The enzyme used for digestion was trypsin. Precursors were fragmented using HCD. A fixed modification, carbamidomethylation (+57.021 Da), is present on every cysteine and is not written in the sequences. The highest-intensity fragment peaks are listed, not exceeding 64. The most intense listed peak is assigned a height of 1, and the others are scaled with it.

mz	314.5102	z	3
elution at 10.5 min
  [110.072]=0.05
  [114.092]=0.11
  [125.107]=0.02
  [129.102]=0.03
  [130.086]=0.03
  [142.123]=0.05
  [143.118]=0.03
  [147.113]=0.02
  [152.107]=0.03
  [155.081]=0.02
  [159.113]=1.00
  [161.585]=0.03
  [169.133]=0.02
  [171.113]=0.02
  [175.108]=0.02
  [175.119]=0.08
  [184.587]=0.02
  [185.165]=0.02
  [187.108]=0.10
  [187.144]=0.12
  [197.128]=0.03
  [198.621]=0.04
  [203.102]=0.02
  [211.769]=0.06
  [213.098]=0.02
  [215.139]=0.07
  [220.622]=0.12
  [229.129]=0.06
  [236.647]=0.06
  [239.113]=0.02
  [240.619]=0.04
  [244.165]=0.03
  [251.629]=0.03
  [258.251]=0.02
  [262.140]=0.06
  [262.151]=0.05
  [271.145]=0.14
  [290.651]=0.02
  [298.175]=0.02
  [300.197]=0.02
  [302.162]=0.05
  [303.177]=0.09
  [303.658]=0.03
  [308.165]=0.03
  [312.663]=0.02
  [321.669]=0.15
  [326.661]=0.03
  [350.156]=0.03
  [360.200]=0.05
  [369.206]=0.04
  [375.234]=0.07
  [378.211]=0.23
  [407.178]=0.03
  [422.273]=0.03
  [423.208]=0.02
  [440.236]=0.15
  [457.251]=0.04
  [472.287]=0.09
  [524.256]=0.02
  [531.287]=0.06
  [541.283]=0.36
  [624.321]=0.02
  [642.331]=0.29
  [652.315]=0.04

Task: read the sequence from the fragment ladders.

Precursor at m/z 314.5102 and 3+, hence neutral mass 940.509 Da.

y ions read from the C-terminal end; the starting point is water plus a proton (19.018):
y1 175.119: +156.101 = R
y2 303.177: +128.058 = Q
y3 440.236: +137.059 = H
y4 541.283: +101.047 = T
y5 642.331: +101.048 = T
Gap between the last y ion and the whole peptide (MH+): 299.19 = a gap, not read here

That gives <gap 299.19>TTHQR; these steps do not settle the rest.

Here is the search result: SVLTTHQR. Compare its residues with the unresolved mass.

299.19 = SVL (calculated 299.185)
Peptide mass: 940.509 Da (calculated).

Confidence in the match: very strong
Peak assignments: 159.113 (a2) | 541.283 (y4) | 642.331 (y5) | 378.211 (y6(2+)) | 321.669 (y5(2+)) | 440.236 (y3) | 271.145 (y4(2+)) | 187.144 (int LT-CO) | 220.622 (y3(2+)) | 187.108 (b2) | 303.177 (y2) | 175.119 (y1) | 215.139 (int LT) | 262.140 (y4-H2O(2+)) | 110.072 (imm(H)) | 369.206 (y6-H2O(2+)) | 197.128 (int LT-H2O) | 203.102 (int TT) | 239.113 (int TH) | 524.256 (y4-NH3) | 312.663 (y5-H2O(2+)) | 175.108 (int TT-CO) | 624.321 (y5-H2O) | 423.208 (y3-NH3)